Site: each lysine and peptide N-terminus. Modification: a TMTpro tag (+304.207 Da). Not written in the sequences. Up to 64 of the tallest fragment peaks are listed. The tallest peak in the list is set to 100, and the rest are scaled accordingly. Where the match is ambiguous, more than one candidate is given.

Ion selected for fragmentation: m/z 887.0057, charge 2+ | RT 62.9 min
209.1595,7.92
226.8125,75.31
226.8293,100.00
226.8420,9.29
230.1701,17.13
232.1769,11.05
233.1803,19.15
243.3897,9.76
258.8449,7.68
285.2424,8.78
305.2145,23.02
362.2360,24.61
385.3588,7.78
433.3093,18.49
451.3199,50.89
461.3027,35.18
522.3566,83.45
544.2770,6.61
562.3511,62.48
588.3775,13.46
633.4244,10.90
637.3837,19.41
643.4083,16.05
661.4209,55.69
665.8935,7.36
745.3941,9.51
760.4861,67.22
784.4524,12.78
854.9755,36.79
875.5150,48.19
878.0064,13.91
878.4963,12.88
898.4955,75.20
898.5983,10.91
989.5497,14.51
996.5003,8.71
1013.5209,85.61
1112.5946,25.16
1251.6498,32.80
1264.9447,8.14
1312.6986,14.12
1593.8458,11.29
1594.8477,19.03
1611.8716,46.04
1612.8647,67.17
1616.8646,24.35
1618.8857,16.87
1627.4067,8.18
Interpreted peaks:
- y6, 1013.5209
- y2, 522.3566
- y5, 898.4955
- b5, 760.4861
- b3, 562.3511
- b4, 661.4209
- y1, 451.3199
- b6, 875.5150
- b2, 461.3027
- b9, 1251.6498
- y7, 1112.5946
- b1, 362.2360
- cleaved tag, 305.2145
- y3, 637.3837
- a2, 433.3093
- b4-18, 643.4083
- b7, 989.5497
- y9, 1312.6986
- precursor-18^2+, 878.0064
- precursor-17^2+, 878.4963
- y4, 784.4524
- a4, 633.4244
- y6-17, 996.5003
Putative IDs: {"GVTVVN(deam)NFDAK": "confident"}
PTMs: deamidation on N6 | Theoretical neutral mass: 1771.9965 Da | Matched intensity: 59% | Backbone bonds with an ion: 10 of 10 | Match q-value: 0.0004 | Precursor neutral mass: 1771.997 Da | Order not fixed by the main ion series: none

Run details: enzyme=trypsin. Data acquired on Orbitrap Fusion Lumos.